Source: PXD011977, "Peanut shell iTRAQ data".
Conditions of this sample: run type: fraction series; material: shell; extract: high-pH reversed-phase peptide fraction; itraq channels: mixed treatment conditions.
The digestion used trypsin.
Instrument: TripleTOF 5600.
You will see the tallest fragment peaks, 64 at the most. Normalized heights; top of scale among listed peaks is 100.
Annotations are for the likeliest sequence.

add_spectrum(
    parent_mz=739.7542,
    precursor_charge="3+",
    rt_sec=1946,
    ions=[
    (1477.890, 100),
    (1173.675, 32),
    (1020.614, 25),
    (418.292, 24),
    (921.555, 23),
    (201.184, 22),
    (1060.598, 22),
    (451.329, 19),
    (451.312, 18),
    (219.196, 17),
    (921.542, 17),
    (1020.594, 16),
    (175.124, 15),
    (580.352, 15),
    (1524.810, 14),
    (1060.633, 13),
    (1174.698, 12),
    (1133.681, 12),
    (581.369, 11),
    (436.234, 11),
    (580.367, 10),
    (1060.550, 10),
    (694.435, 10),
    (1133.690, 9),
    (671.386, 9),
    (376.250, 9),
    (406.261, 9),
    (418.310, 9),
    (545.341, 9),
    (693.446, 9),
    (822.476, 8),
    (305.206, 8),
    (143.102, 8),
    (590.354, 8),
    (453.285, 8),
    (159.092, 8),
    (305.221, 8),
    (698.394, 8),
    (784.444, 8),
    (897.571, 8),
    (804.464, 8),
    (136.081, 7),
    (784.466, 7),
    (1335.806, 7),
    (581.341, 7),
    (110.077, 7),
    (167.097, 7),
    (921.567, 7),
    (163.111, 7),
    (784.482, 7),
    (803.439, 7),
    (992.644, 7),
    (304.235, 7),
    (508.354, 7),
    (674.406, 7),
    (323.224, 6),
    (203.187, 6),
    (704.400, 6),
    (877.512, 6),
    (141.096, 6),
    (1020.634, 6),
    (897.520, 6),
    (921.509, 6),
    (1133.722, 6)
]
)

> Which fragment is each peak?
451.312 y1
580.367 y2
693.446 y3
822.476 b4
921.542 b5
1020.614 b6
1133.690 b7
698.394 b9²⁺
1524.810 b10
704.400 b3-NH3
804.464 b4-H2O

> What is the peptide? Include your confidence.
[+304.2054]-RPYTVVLFDEIEK[+304.2054], probability 98%

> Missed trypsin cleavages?
It has none.

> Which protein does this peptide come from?
Clp R domain-containing protein (Ahy_A08g041178, A0A445C1V2), residues 742 to 754; it is shared, with other genes numbering 2.

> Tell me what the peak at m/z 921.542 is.
The identity of the m/z 921.542 peak is b5: the first 5 residues (RPYTV), charge 1+.